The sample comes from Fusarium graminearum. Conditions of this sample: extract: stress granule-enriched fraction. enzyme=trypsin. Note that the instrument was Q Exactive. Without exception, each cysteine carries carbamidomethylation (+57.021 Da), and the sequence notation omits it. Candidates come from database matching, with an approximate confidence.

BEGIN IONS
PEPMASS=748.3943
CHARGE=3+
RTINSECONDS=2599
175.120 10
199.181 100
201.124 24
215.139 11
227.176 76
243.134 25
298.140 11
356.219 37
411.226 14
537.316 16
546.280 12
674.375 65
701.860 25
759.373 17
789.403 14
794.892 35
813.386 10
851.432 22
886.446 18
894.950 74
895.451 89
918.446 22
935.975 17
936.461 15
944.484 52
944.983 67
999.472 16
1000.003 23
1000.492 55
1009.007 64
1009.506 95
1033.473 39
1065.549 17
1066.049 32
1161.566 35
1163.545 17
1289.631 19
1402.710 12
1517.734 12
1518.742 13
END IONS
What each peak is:
y_4+: 537.316
y_5+ +H: 674.375
y_6+ +D: 789.403
y_7+ +E: 918.446
y_8+ +D: 1033.473
y_9+ +K: 1161.566
y_10+ +Q: 1289.631
y_11+ +L: 1402.710
y_11++: 701.860
y_12+ +D: 1517.734
y_12++: 759.373
y_13++ +A: 794.892
y_14++ +L: 851.432
y_15++ +S: 894.950
y_16++ +V: 944.484
y_17++ +E: 1009.007
y_18++ +L: 1065.549
b_2+ +IL: 227.176
b_3+ +E: 356.219
y_16-NH3++: 935.975
y_17-H2O++: 1000.003
y_17-NH3++: 1000.492
a_2+: 199.181
internal SL: 201.124
internal LE-CO: 215.139
internal LE: 243.134
y_15++ iso1: 895.451
y_16++ iso1: 944.983
y_17++ iso1: 1009.506
y_18++ iso1: 1066.049
y_12+ iso1: 1518.742
Best candidate: ILEVSLADLQKDEDHSFRK
Confidence in the match: 99%
Modified residues: none
Elemental formula: C98H159N27O33
Precursor mass error: +0.8 ppm
Share of listed intensity explained: 91%
Bonds covered: 15 of 18
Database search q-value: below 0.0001
Source protein: Small ribosomal subunit protein eS1 (RPS1, A0A2H3HJP7)
Order not shown by the fragments: S16-K19